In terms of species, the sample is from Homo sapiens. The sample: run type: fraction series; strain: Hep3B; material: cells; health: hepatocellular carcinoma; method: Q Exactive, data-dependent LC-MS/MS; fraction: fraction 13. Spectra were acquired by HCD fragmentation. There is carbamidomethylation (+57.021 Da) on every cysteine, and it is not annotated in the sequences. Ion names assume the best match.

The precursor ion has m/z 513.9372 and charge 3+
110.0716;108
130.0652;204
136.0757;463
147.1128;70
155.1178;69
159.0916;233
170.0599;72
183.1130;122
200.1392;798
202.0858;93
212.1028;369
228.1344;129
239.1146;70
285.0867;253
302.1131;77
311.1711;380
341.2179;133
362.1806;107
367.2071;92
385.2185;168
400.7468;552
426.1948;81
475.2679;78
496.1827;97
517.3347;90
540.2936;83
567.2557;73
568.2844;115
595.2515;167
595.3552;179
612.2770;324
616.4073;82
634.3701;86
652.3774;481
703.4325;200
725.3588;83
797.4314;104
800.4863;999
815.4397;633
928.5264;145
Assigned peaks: y1 +K 147.11; y3 +HT 385.22; y5 +PL 595.36; y6 +G 652.38; y7 +Y 815.44; y8 +L 928.53; b2 +WD 302.11; b5 +PNV 612.28; b6 +L 725.36; y3-H2O 367.21; y6-H2O 634.37; y7-H2O 797.43; b4-NH3 496.18; b5-NH3 595.25; int PN 212.10; int HT 239.11; int PNV 311.17; int DPNV 426.19; Imm-H 110.07; Imm-Y 136.08; Imm-W 159.09
Ranking: {"WDPNVLYGPLHTK": "99%"}
Theoretical neutral mass: 1538.7882 Da | Precursor error: +1.0 ppm | Intensity explained: 51% | Taxon: Homo sapiens | Order taken from the database: W1-D2, P3-V5, P9-L10, H11-T12